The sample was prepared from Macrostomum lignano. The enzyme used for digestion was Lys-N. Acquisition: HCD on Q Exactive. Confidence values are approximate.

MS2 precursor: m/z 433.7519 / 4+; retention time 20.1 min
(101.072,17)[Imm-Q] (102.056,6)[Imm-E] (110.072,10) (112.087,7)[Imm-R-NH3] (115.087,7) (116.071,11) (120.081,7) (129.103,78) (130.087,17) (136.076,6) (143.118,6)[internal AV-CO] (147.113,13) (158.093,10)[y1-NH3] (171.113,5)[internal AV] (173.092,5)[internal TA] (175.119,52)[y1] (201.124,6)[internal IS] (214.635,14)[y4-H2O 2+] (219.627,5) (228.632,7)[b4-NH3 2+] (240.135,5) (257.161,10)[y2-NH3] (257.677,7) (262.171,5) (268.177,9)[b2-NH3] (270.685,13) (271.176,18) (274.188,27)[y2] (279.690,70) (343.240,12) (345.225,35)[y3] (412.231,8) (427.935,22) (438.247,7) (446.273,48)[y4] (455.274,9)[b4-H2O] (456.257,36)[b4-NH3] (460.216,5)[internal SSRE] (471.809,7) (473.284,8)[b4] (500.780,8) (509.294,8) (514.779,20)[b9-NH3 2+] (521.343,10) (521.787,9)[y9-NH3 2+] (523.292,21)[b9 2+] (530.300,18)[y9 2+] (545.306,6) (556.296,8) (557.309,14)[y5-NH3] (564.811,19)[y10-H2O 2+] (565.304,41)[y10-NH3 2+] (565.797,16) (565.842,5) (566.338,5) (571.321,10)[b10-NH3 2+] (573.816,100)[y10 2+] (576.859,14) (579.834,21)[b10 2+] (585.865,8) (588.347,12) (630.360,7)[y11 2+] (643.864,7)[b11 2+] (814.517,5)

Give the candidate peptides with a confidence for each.
KRSTISSREIQTAVR, 99%

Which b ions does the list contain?
b4, b9, b10 and b11.

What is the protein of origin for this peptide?
Histone H2B (A0A1I8IDS8), residues 300 to 314; the same sequence is also encoded elsewhere (other genes: 8).